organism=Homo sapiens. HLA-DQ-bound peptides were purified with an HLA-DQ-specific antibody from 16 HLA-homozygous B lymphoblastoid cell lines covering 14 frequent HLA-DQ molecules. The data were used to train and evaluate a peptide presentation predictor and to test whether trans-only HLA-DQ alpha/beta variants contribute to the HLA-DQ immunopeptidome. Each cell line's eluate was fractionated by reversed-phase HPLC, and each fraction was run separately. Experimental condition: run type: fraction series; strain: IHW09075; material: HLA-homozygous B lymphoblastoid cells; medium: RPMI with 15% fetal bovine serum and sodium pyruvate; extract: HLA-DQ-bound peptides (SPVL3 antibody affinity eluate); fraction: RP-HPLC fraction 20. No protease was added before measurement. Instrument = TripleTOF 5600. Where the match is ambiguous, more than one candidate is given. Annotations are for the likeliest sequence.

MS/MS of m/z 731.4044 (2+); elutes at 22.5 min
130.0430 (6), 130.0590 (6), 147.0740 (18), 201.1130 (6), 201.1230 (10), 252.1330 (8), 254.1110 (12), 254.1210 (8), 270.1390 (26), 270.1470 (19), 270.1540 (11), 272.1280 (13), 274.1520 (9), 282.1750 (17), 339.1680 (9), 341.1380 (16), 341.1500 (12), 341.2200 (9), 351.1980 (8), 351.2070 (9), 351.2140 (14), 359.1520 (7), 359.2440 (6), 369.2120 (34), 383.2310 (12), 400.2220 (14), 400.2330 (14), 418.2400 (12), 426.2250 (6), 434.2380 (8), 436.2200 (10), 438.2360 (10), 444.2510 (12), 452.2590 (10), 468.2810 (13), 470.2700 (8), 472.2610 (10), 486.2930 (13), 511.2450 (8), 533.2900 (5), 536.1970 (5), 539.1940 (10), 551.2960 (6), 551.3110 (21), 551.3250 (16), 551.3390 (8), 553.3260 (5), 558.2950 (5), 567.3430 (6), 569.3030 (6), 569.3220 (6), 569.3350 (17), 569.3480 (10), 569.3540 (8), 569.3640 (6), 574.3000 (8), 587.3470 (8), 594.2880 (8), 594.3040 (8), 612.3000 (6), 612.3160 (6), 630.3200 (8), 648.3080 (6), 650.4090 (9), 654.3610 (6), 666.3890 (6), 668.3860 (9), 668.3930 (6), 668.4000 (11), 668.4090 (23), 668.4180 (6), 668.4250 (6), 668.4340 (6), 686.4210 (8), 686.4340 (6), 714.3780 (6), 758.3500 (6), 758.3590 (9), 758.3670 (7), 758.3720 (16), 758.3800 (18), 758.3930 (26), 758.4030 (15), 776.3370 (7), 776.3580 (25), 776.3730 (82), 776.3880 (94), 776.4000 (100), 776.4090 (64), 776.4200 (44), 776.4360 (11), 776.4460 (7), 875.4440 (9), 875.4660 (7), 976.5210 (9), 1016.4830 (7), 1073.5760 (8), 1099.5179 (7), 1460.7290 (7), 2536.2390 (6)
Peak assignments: 147.0740 [y(1) +Q]; 418.2400 [y(4) +LGT]; 776.3730 [y(8)]; 875.4440 [y(9) +V]; 976.5210 [y(10) +T]; 201.1230 [b(2) +LS]; 486.2930 [b(5) +SVV]; 587.3470 [b(6) +T]; 686.4210 [b(7) +V]; 400.2220 [y(4)-H2O]; 574.3000 [y(6)-H2O]; 758.3670 [y(8)-H2O]; 270.1470 [b(3)-H2O]; 369.2120 [b(4)-H2O]; 468.2810 [b(5)-H2O]; 569.3350 [b(6)-H2O]; 668.4000 [b(7)-H2O]; 254.1110 [int. PSS-H2O]; 272.1280 [int. PSS]; 359.1520 [int. PSSS]
Best candidate: LSSVVTVPSSSLGTQ
P(correct): 90%
Theoretical neutral mass: 1460.7722 Da
Error: +15.0 ppm
Intensity explained: 24%
Cleavages seen: 6 of 14
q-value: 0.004
Stretches of unproven order: L1-S2, S3-V5, P8-S11, L12-T14